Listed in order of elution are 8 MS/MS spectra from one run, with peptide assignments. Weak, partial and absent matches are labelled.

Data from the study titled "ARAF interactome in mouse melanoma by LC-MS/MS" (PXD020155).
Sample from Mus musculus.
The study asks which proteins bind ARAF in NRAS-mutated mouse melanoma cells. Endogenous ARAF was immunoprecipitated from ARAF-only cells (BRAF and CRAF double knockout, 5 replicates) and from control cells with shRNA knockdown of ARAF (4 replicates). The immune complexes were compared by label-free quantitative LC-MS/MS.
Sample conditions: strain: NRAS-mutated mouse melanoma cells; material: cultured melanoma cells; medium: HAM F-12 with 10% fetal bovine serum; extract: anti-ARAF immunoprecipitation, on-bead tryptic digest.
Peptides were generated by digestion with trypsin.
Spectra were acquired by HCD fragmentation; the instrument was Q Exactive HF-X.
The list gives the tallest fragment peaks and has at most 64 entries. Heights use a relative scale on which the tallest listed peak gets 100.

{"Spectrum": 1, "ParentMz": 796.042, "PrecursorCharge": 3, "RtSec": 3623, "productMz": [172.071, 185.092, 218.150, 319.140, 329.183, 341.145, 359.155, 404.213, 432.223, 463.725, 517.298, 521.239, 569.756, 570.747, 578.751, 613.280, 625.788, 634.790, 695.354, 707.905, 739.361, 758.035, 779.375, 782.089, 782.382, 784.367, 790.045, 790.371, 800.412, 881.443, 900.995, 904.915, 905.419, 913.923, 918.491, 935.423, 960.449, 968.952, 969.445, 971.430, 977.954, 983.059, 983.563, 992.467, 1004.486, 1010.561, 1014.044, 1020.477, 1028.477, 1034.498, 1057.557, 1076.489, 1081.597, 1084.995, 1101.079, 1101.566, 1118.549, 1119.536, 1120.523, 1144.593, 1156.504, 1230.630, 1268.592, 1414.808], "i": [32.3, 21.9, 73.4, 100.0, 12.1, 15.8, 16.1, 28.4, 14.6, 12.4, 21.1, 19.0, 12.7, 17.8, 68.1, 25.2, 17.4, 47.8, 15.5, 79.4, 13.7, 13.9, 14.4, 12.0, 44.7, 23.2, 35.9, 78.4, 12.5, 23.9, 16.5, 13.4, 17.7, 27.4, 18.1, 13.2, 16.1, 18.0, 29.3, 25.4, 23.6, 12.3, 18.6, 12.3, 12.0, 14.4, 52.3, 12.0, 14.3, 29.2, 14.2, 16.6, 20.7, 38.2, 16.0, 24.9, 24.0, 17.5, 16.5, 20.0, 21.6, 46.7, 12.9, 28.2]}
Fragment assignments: -
Best match: not identified

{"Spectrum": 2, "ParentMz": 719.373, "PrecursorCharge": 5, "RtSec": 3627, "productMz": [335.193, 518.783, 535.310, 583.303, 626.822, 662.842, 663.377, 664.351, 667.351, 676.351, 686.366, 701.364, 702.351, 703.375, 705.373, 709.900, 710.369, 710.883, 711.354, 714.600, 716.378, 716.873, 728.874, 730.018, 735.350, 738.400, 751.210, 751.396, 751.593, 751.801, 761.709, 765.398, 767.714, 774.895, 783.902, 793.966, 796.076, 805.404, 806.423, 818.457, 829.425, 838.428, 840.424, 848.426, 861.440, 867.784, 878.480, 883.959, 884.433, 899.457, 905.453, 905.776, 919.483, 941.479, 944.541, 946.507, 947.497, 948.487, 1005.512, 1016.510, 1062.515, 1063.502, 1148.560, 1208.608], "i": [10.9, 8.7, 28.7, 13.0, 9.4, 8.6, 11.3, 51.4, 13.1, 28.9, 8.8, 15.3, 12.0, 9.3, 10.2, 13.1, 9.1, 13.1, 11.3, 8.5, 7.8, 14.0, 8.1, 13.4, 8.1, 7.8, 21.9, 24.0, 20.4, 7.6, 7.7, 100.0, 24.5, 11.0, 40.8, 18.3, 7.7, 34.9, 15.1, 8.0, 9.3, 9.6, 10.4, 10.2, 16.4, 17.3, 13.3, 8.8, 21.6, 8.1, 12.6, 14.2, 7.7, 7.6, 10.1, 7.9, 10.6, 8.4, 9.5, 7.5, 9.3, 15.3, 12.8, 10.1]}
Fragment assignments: y3 = 335.193, b9^2 = 518.783, y5 = 535.310, b10^2 = 583.303, b11^2 = 626.822, y6 = 664.351, b12-H2O^2 = 667.351, b12^2 = 676.351, b13-NH3^2 = 711.354, b20^3 = 730.018, y7 = 765.398, b21^3 = 767.714, b14-H2O^2 = 774.895, b14^2 = 783.902, b22^3 = 805.404, b23^3 = 838.428, y8 = 878.480, b25^3 = 905.453, b10-NH3 = 1148.560
Best match: TDHGRDKLIESVSQPSENHGILVSNITESLSTK as its M+1 isotope
Est. probability: 90%
Alternatives: none close
Monoisotopic mass: 3590.8176 Da | Cleavages seen: 14 of 32

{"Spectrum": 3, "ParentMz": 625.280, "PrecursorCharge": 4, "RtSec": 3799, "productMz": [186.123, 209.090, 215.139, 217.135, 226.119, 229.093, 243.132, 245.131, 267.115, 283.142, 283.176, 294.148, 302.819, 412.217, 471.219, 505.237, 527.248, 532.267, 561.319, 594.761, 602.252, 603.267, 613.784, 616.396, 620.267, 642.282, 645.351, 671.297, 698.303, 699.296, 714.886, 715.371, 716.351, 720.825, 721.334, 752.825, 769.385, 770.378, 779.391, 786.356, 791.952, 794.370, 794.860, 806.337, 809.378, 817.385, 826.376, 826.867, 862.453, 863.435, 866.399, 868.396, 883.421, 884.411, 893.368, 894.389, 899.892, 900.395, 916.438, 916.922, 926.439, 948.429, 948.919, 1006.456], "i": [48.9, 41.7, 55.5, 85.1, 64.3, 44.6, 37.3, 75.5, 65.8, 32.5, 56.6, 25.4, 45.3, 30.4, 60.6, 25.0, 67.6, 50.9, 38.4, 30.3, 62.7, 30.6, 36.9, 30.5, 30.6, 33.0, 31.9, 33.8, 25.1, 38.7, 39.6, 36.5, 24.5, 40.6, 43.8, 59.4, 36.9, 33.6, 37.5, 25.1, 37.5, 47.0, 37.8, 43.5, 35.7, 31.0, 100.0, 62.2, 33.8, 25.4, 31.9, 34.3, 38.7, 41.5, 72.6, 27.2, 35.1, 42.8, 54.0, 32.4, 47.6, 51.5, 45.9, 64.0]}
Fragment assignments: a2 = 215.139, b2 = 243.132, y2 = 294.148, b4 = 471.219, b5 = 602.252, y9^2 = 613.784, y10^2 = 671.297, y6-CH4SO = 715.371, y11-CH4SO^2 = 720.825, y11^2 = 752.825, y12^2 = 826.376, y13^2 = 899.892, y13^2 13C = 900.395, y7 = 926.439, y14^2 = 948.429
Best match: LENNMPFFYDYHFNENKM(ox)K as its M+1 isotope
Est. probability: 99%
Alternatives: none close
Monoisotopic mass: 2496.0879 Da | Cleavages seen: 10 of 18

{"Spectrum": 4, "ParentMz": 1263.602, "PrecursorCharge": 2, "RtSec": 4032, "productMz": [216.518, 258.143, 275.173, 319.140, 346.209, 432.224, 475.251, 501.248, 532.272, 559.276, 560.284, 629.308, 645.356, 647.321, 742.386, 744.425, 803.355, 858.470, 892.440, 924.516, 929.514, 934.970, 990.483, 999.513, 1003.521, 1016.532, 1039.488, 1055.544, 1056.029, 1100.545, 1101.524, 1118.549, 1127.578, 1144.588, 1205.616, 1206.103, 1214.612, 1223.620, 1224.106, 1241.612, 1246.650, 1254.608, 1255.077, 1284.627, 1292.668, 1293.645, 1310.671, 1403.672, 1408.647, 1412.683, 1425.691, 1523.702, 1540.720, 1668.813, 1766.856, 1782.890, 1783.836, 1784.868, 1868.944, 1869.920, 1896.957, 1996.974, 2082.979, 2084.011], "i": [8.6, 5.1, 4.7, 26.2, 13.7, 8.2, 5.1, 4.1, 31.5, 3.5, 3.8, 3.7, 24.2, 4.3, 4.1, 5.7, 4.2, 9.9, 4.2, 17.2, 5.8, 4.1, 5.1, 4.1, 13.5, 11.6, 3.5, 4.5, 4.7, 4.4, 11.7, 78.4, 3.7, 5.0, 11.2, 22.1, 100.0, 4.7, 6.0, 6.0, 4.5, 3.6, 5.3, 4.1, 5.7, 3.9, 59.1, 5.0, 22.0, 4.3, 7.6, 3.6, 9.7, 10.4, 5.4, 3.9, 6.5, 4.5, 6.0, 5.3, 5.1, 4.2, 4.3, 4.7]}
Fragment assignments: y2-NH3 = 258.143, y2 = 275.173, b3 = 319.140, y3 = 346.209, b4 = 432.224, y4 = 475.251, y5 = 532.272, b5 = 560.284, b6-H2O = 629.308, y6 = 645.356, b6 = 647.321, b7-H2O = 742.386, y7 = 744.425, y8 = 858.470, b17-H3PO4^2 = 892.440, y18-H3PO4^2 = 934.970, y10-NH3 = 999.513, b9 = 1003.521, y10 = 1016.532, y20-H3PO4^2 = 1055.544, b10-H2O = 1100.545, b10-NH3 = 1101.524, b10 = 1118.549, y11-NH3 = 1127.578, y11 = 1144.588, precursor-H3PO4^2 = 1214.612, precursor-NH3^2 = 1255.077, b12-H3PO4 = 1284.627, y13-H3PO4 = 1310.671, y13 = 1408.647, b13-H3PO4 = 1412.683, y14-H3PO4 = 1425.691, y15-H3PO4 = 1540.720, y16-H3PO4 = 1668.813, y18-H3PO4 = 1868.944, b18-H3PO4 = 1896.957
Best match: NGFIQSLKDDPS(ph)QSANVLGEAQK
Est. probability: 99%
Alternatives: none close
Monoisotopic mass: 2525.1799 Da | Cleavages seen: 15 of 22

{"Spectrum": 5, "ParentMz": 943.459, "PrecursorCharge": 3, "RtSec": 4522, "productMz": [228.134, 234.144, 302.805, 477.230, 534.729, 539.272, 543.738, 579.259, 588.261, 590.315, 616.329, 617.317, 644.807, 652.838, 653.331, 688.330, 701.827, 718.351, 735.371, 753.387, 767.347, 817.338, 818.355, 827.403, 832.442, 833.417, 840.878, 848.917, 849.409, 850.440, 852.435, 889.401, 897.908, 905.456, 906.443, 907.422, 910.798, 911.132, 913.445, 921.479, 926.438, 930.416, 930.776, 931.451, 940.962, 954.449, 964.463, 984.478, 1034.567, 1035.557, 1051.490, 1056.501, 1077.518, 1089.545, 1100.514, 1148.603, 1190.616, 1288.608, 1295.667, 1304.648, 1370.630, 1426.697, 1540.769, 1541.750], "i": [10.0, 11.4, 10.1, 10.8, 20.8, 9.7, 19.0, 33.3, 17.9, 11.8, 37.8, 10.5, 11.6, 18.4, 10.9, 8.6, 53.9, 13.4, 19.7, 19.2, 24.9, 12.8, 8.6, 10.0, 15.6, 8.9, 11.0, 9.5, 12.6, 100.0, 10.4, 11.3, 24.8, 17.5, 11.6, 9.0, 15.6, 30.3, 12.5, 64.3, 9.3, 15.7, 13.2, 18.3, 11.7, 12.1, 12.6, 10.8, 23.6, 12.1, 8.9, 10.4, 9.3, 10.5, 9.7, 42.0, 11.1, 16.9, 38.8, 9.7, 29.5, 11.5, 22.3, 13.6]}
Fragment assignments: internal LN = 228.134, y2 = 234.144, b4-H3PO4 = 477.230, b10-H3PO4^2 = 539.272, b9-H2O^2 = 543.738, b10-H2O^2 = 579.259, b10^2 = 588.261, b5-H3PO4 = 590.315, y6 = 616.329, b11^2 = 644.807, b12-H3PO4^2 = 652.838, b12^2 = 701.827, b13-H3PO4^2 = 718.351, y7-H2O = 735.371, y7 = 753.387, b13^2 = 767.347, b6 = 817.338, b7-H3PO4 = 832.442, y8-NH3 = 833.417, b14^2 = 840.878, b15-H3PO4^2 = 848.917, y8 = 850.440, b15-NH3^2 = 889.401, b15^2 = 897.908, b16-H3PO4^2 = 905.456, y17^2 = 906.443, precursor-H3PO4^3 = 910.798, precursor-H3PO4^3 13C = 911.132, y9 = 921.479, b7 = 930.416, b17-H3PO4^2 = 940.962, b16^2 = 954.449, y10 = 1034.567, y11 = 1148.603, b11-H3PO4 = 1190.616, b11 = 1288.608, y12 = 1295.667, b12-H3PO4 = 1304.648, y13 = 1426.697, y14 = 1540.769
Best match: NRHS(ph)LEISSALNMFNIAPHGPDISK
Est. probability: 95%
Alternatives: none close
Monoisotopic mass: 2827.3477 Da | Cleavages seen: 14 of 24

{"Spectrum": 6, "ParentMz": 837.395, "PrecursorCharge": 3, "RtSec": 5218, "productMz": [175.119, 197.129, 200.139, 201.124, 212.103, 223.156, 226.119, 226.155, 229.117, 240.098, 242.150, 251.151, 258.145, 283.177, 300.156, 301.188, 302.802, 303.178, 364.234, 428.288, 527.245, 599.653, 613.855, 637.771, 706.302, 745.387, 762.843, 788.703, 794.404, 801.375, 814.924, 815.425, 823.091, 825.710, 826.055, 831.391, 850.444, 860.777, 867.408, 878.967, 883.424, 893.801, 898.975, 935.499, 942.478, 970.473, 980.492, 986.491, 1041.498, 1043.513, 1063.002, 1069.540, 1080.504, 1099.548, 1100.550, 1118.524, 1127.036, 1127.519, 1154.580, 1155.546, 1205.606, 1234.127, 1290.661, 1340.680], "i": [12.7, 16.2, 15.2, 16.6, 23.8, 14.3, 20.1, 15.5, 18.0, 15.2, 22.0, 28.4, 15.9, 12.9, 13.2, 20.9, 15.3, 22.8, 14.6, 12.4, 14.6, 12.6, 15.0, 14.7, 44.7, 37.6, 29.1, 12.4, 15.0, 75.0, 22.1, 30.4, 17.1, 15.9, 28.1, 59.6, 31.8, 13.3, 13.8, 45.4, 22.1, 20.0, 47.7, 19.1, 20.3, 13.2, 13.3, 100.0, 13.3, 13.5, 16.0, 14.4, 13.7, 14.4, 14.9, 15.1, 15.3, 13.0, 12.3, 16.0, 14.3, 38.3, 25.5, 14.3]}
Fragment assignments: y1 = 175.119, b2-H2O = 240.098, y2 = 303.178, internal ILH = 364.234, b11^2 = 706.302, b12^2 = 762.843, precursor-H2O^3 = 831.391, y15^2 = 970.473, y8 = 986.491, y17^2 = 1063.002, y18-NH3^2 = 1118.524, y18^2 = 1127.036
Best match: EQQNAFYEILHLPNLTEEQR plus a potassium ion in place of a proton (+37.956 Da), site not determined
Est. probability: 40%
Alternatives: none close

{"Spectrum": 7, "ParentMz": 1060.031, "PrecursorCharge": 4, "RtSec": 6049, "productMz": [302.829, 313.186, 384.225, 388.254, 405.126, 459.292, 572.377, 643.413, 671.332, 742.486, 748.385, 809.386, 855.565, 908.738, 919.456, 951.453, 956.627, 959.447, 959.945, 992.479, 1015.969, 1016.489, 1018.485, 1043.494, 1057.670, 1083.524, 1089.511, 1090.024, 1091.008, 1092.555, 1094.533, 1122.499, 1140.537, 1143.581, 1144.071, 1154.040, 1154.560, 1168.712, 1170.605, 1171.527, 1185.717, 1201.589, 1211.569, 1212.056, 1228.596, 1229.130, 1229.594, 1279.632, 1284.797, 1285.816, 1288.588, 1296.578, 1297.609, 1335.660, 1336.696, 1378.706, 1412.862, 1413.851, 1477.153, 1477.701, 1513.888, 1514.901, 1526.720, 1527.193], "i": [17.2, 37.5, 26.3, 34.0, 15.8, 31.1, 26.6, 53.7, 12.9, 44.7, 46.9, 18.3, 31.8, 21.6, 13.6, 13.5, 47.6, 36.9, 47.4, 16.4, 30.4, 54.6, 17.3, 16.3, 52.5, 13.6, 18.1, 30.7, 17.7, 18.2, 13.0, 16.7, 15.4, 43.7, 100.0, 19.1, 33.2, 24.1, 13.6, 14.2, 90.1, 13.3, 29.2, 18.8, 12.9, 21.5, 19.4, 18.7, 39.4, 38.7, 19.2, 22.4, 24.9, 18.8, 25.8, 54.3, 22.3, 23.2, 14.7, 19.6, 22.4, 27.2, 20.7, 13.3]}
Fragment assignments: b3 = 313.186, b4 = 384.225, y4 = 388.254, y5 = 459.292, y6 = 572.377, y7 = 643.413, b12^2 = 671.332, y8 = 742.486, b14^2 = 809.386, y9 = 855.565, b24^3 = 908.738, y10 = 956.627, b17^2 = 959.447, b17^2 13C = 959.945, b18^2 = 1015.969, y11 = 1057.670, b19^2 = 1089.511, b20^2 = 1154.040, y12-NH3 = 1168.712, y12 = 1185.717, b21^2 = 1211.569, b11 = 1228.596, b11 13C = 1229.594, y13 = 1284.797, b23-NH3^2 = 1288.588, y14 = 1412.862, b26^2 = 1477.153, y15 = 1513.888, y15 13C = 1514.901, b27^2 = 1526.720
Best match: AIQAYGM(ox)KPHDIFEANDLFEN(deam)GNMTQVQTTLVALAGLAK
Est. probability: 70%
Alternatives: AIQAYGM(ox)KPHDIFEANDLFENGN(deam)MTQVQTTLVALAGLAK, 10%; AIQAYGM(ox)KPHDIFEANDLFENGNMTQVQTTLVALAGLAK as its M+1 isotope, 10%; AIQAYGM(ox)KPHDIFEAN(deam)DLFENGNMTQVQTTLVALAGLAK, 5%

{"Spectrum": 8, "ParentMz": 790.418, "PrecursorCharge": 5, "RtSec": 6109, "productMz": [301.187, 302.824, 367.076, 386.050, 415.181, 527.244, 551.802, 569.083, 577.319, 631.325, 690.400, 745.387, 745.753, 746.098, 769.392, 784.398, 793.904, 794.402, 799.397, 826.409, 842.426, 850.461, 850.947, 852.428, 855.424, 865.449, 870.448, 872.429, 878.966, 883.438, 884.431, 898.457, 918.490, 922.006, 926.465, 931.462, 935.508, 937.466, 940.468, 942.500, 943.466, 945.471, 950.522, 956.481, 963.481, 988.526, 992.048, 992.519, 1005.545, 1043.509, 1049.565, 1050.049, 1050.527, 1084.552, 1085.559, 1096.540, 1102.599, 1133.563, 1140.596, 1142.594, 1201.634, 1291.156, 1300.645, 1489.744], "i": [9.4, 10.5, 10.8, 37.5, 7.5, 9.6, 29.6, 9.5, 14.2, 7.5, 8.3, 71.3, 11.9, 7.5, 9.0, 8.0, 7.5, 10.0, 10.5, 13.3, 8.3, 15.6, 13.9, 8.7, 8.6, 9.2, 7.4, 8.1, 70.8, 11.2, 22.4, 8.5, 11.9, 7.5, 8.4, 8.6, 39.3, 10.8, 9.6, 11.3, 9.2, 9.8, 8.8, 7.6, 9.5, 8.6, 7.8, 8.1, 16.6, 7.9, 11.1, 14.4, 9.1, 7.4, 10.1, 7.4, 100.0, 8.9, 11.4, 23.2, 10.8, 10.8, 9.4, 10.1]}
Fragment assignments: internal LDAD = 415.181, y10^2 = 551.802, y5 = 577.319, b11^2 = 631.325, y6 = 690.400, b13^2 = 745.387, b14^2 = 793.904, b14^2 13C = 794.402, b15^2 = 850.461, b16-NH3^2 = 870.448, b16^2 = 878.966, b17^2 = 935.508, b8-H2O = 945.471, b8 = 963.481, y9-NH3 = 988.526, b18^2 = 992.048, y9 = 1005.545, b19^2 = 1049.565, y10-NH3 = 1085.559, y10 = 1102.599, b21^2 = 1142.594, b24-H2O^2 = 1291.156
Best match: AYQIRGHHVAQLDPLGILDADLDSFVPSDLITTIDK as its M+1 isotope
Est. probability: 90%
Alternatives: none close
Monoisotopic mass: 3946.0476 Da | Cleavages seen: 14 of 35